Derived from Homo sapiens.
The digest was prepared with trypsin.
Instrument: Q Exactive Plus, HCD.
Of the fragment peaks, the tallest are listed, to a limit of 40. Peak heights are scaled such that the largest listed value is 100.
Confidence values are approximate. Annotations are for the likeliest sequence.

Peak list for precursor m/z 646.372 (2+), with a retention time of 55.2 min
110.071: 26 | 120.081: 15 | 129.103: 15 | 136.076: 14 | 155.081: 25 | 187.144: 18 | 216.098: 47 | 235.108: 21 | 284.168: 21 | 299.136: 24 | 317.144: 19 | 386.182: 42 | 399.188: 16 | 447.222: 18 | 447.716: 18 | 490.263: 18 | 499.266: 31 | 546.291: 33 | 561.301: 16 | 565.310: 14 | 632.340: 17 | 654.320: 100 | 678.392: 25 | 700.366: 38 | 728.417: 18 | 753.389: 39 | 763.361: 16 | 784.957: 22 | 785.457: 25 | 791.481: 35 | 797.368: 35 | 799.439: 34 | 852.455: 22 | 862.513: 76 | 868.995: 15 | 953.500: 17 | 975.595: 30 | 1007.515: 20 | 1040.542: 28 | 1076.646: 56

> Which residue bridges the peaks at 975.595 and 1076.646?
Difference 101.051, in line with threonine (T) (residue mass 101.048).

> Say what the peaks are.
[(565.310, "y(4)+"), (678.392, "y(5)+ +L"), (791.481, "y(6)+ +L"), (862.513, "y(7)+ +A"), (975.595, "y(8)+ +I"), (1076.646, "y(9)+ +T"), (216.098, "b(2)+ +SQ"), (317.144, "b(3)+ +T"), (299.136, "b(3)-H2O+"), (136.076, "immonium Y")]

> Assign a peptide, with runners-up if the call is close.
SQTIALLNIYR
Est. probability: 0.99
Other contenders: nothing close

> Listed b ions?
b2 and b3.

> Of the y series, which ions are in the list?
y4, y5, y6, y7, y8 and y9.

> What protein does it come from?
Splicing factor U2AF 35 kDa subunit (U2AF1, Q01081), residues 43 to 53.